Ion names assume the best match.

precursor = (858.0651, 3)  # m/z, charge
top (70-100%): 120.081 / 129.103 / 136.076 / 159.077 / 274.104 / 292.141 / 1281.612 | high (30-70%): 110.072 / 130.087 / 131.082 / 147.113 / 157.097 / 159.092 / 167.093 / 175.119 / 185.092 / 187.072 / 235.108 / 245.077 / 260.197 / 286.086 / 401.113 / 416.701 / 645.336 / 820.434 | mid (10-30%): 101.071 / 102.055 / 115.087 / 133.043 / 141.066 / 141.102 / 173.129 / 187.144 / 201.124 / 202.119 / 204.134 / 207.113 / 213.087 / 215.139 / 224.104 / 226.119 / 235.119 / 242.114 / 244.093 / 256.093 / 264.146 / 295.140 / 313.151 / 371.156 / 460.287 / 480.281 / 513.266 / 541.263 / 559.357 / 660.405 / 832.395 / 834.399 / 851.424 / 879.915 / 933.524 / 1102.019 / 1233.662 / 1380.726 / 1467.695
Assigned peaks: 101.071 is Q immonium, 102.055 is E immonium, 110.072 is H immonium, 120.081 is F immonium, 129.103 is y1-H2O+, 130.087 is y1-NH3+, 131.082 is a2+, 136.076 is Y immonium, 141.066 is b2-H2O+, 147.113 is y1+, 157.097 is internal PS-CO, 159.077 is b2+, 159.092 is W immonium, 185.092 is internal PS, 187.072 is internal GE, 213.087 is internal DP, 224.104 is internal PSG-H2O, 242.114 is internal PSG, 244.093 is internal DQ, 256.093 is b3-H2O+, 260.197 is y2+, 264.146 is internal PH(+57.02)-CO, 274.104 is b3+, 292.141 is internal PH(+57.02), 371.156 is b4+, 480.281 is y4+, 541.263 is internal PSGEGL, 834.399 is y7-NH3+, 851.424 is y7+, 879.915 is y14++, 1281.612 is y11+, 1467.695 is y12+
Best candidate: TGDPSGEGLPH(+57.02)WPAFDQNEGYLK - 0.40; another sequence or form - 0.60

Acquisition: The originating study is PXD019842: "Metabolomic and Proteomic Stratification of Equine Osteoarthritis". The sample is from Equus caballus. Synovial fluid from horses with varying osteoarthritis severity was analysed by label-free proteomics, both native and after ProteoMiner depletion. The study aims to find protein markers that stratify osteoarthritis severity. Conditions of this sample: material: synovial fluid; extract: native (no depletion). Digestion protease: trypsin. The instrument in this experiment was Q Exactive.